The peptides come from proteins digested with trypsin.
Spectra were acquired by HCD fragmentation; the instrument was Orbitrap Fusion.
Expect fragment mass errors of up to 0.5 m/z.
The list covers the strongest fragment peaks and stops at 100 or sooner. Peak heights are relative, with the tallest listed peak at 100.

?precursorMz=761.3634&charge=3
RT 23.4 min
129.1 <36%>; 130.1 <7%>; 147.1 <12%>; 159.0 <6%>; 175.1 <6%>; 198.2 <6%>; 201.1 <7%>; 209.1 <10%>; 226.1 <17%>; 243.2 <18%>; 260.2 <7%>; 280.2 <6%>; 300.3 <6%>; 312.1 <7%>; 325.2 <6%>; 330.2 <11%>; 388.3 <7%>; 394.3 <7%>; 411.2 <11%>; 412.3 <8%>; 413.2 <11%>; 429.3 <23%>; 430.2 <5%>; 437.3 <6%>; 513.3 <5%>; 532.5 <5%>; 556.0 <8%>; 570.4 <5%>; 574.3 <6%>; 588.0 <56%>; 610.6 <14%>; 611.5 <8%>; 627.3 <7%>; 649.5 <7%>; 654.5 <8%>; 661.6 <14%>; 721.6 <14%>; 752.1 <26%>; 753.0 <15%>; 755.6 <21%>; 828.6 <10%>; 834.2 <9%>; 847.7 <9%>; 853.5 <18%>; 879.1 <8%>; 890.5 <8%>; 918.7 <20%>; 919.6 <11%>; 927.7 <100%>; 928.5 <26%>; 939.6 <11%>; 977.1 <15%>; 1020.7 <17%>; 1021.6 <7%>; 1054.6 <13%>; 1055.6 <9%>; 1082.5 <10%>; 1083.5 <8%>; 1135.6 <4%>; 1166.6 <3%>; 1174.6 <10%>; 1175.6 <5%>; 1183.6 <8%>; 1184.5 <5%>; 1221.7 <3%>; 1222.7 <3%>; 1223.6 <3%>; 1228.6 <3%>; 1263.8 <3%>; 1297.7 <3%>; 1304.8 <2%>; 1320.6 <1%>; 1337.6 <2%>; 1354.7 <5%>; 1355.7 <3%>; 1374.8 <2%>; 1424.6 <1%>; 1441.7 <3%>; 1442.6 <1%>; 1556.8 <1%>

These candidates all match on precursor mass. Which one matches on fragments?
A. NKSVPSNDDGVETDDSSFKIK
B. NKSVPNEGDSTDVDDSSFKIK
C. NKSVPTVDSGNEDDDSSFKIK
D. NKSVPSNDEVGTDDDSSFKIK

It's C: NKSVPTVDSGNEDDDSSFKIK. Number of matched b and y ions: 13 for A, 15 for B, 25 for C and 15 for D.

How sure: secure, 99%
Assigned peaks: 927.7 is y17²⁺ | 129.1 is y1-H2O | 429.3 is b4 | 755.6 is parent-H2O³⁺ | 243.2 is b2 | 1020.7 is y19²⁺ | 226.1 is b2-NH3 | 977.1 is y18²⁺ | 721.6 is y13²⁺ | 1054.6 is y9 | 147.1 is y1 | 939.6 is y8 | 411.2 is b4-H2O | 330.2 is b3 | 1082.5 is b11-NH3 | 828.6 is y15²⁺ | 1055.6 is y9+i | 1183.6 is y10 | 1083.5 is b11-NH3+i | 879.1 is y16²⁺ | 627.3 is b6 | 388.3 is y3 | 649.5 is y11²⁺ | 260.2 is y2 | 430.2 is b4+i | 1354.7 is y12 | 1184.5 is y10+i | 1166.6 is y10-NH3 | 1441.7 is y13 | 1228.6 is b12 | 1297.7 is y11 | 1355.7 is y12+i | 1337.6 is y12-NH3 | 1442.6 is y13+i | 1556.8 is y14